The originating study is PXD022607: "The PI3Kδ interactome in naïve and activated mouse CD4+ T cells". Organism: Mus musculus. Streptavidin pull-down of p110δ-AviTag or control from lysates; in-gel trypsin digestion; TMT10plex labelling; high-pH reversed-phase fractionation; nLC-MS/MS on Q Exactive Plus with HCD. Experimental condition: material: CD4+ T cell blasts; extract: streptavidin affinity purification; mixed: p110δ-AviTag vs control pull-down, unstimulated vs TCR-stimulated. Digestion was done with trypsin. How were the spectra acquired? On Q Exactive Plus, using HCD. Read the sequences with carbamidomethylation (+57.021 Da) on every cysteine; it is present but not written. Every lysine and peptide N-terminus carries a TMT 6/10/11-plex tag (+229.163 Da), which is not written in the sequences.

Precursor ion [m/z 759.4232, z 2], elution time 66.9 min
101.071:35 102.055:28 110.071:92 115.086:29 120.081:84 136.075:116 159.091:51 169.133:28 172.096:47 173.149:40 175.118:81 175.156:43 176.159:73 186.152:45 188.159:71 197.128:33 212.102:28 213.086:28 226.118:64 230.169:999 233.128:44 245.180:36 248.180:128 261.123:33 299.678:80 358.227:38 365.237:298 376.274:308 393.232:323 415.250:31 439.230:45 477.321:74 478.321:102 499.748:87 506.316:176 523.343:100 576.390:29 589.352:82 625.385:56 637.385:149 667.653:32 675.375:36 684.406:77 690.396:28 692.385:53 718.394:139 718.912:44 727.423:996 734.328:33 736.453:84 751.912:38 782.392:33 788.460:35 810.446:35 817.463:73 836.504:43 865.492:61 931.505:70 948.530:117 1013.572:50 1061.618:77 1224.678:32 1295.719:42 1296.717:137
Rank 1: YLM[+15.9949]EVNFK [confident]
Modifications: oxidation on M3 | Formula: C65[13C]8H114N12[15N]2O18S | Error: -3.1 ppm | Backbone bonds with an ion: 7 of 7 | Source protein: Interferon-induced very large GTPase 1 (Gvin1, Q80SU7) | Residues: 652-659 | Measured neutral mass: 1516.832 Da | Residues whose order the peaks leave open: none
Annotated peaks:
  102.06 immonium E
  120.08 immonium F
  136.08 immonium Y
  230.17 whole tag
  365.24 a1
  376.27 y1
  393.23 b1
  478.32 a2
  506.32 b2
  523.34 y2
  589.35 b3-CH4SO
  637.39 y3
  718.39 b4-CH4SO
  727.42 precursor-CH4SO 2+
  736.45 y4
  782.39 b4
  817.46 b5-CH4SO
  865.49 y5
  931.51 b6-CH4SO
  948.53 y6-CH4SO
  1061.62 y7-CH4SO